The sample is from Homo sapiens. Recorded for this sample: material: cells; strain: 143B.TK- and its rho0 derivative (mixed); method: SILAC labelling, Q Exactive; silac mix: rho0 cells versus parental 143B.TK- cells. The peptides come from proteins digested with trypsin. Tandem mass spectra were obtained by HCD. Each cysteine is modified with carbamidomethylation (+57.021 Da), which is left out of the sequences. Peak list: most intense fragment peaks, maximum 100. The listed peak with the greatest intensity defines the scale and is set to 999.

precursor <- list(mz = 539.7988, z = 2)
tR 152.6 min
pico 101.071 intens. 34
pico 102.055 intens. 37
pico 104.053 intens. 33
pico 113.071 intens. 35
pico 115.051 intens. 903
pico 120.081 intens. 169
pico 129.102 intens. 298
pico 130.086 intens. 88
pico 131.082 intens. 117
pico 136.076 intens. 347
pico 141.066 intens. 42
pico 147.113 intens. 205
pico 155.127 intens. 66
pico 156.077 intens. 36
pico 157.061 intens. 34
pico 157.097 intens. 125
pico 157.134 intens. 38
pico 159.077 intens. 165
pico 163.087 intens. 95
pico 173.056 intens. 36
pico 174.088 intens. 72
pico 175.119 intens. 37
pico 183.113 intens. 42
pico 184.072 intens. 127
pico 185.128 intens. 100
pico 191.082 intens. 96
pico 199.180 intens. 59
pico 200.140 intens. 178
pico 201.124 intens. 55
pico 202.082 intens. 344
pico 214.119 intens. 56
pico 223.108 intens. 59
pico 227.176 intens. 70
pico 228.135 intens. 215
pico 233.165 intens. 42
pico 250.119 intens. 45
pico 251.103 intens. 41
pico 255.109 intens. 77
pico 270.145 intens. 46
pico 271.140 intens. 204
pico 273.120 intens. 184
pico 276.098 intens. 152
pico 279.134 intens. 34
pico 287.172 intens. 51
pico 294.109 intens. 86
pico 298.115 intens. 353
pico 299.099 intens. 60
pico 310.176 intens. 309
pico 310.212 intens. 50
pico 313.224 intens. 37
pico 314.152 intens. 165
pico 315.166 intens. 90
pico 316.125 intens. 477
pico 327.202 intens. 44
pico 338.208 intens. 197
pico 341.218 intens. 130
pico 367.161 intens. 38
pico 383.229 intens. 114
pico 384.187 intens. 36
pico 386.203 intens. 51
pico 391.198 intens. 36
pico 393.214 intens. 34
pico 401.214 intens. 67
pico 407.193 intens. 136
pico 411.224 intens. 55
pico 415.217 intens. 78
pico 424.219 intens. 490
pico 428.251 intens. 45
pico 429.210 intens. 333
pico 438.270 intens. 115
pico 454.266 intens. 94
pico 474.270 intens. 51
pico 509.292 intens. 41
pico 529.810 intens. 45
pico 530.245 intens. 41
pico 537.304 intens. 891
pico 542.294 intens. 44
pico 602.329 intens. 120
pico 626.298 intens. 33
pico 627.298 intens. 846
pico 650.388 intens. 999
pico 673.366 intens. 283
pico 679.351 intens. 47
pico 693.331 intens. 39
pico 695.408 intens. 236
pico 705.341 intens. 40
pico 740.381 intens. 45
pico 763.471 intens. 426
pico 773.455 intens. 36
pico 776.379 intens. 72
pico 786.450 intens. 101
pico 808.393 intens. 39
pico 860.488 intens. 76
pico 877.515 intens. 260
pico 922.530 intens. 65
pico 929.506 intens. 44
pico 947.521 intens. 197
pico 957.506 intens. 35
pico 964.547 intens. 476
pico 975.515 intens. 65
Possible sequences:
1. (+43.01)-ASNLLLNYK: 0.99
Modifications: carbamylation on the N-terminus; Cleavages seen: 8 of 8; From protein: Serine/threonine-protein kinase VRK1 (VRK1, Q99986); Residues: 180-188; Residues the ladder does not order: none
Assigned peaks:
147.113  y1 +K
310.176  y2 +Y
424.219  y3 +N
537.304  y4 +L
650.388  y5 +L
763.471  y6 +L
877.515  y7 +N
964.547  y8 +S
115.051  b1 +(+43.01)-A
202.082  b2 +S
316.125  b3 +N
429.210  b4 +L
542.294  b5 +L
129.102  y1-H2O
130.086  y1-NH3
407.193  y3-NH3
860.488  y7-NH3
947.521  y8-NH3
184.072  b2-H2O
298.115  b3-H2O
299.099  b3-NH3
174.088  a2
401.214  a4
199.180  int. LL-CO
200.140  int. NL-CO
227.176  int. LL
228.135  int. NL
315.166  int. SNL
341.218  int. NLL
391.198  int. LNY
428.251  int. SNLL
136.076  immonium Y